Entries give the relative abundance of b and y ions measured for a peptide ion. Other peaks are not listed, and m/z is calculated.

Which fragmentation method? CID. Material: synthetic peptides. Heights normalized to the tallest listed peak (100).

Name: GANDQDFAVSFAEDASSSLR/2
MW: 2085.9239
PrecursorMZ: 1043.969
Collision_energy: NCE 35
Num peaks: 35
358.136 1 b4
375.235 4 y3
462.267 6 y4
486.194 2 b5
549.299 13 y5
585.275 1 y11(2+)
601.221 5 b6
620.336 9 y6
735.363 18 y7
748.290 6 b7
801.376 6 y15(2+)
819.327 8 b8
864.406 19 y8
865.405 13 y16(2+)
918.395 28 b9
922.919 2 y17(2+)
935.443 31 y9
979.940 5 y18(2+)
1005.427 12 b10
1015.458 10 y19(2+)
1082.511 21 y10
1152.496 7 b11
1169.543 100 y11
1223.533 6 b12
1268.612 26 y12
1339.649 18 y13
1352.575 5 b13
1467.602 8 b14
1486.717 8 y14
1538.639 5 b15
1601.744 6 y15
1625.671 2 b16
1712.703 2 b17
1799.735 1 b18
1912.820 2 b19

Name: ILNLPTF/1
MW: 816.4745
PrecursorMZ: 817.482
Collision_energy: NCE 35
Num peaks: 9
267.134 5 y2
341.218 65 b3
364.187 100 y3
454.302 74 b4
477.271 15 y4
551.355 13 b5
591.314 9 y5
652.403 63 b6
704.398 6 y6

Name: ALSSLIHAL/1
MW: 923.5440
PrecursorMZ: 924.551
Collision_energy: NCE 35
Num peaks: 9
340.198 19 y3
453.282 7 y4
472.277 5 b5
566.366 2 y5
585.361 7 b6
653.398 3 y6
722.420 55 b7
740.430 7 y7
793.457 100 b8

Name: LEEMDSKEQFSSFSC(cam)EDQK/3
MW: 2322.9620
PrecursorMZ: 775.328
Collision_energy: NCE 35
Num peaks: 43
243.134 8 b2
260.124 2 y4(2+)
275.171 3 y2
372.177 9 b3
383.655 2 y6(2+)
390.198 5 y3
457.190 7 y7(2+)
481.710 6 b8(2+)
500.706 7 y8(2+)
503.217 6 b4
519.241 5 y4
544.222 7 y9(2+)
545.740 3 b9(2+)
617.756 12 y10(2+)
618.244 11 b5
619.274 11 b10(2+)
662.790 16 b11(2+)
679.272 20 y5
681.785 7 y11(2+)
705.276 7 b6
706.306 13 b12(2+)
746.306 7 y12(2+)
766.304 100 y6
810.354 8 y13(2+)
823.356 35 b14(2+)
833.371 6 b7
853.870 8 y14(2+)
903.371 3 b15(2+)
911.383 21 y15(2+)
913.372 21 y7
962.414 5 b8
967.893 4 b16(2+)
976.904 13 y16(2+)
1000.404 19 y8
1041.425 65 y17(2+)
1087.436 15 y9
1089.436 16 b18(2+)
1090.472 12 b9
1105.946 2 y18(2+)
1234.505 4 y10
1237.541 5 b10
1324.573 2 b11
1411.605 3 b12

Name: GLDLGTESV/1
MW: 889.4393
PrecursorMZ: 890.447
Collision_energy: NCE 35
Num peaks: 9
399.224 3 b4
435.209 4 y4
456.245 8 b5
492.230 11 y5
557.293 17 b6
605.314 26 y6
686.336 100 b7
720.341 22 y7
773.368 64 b8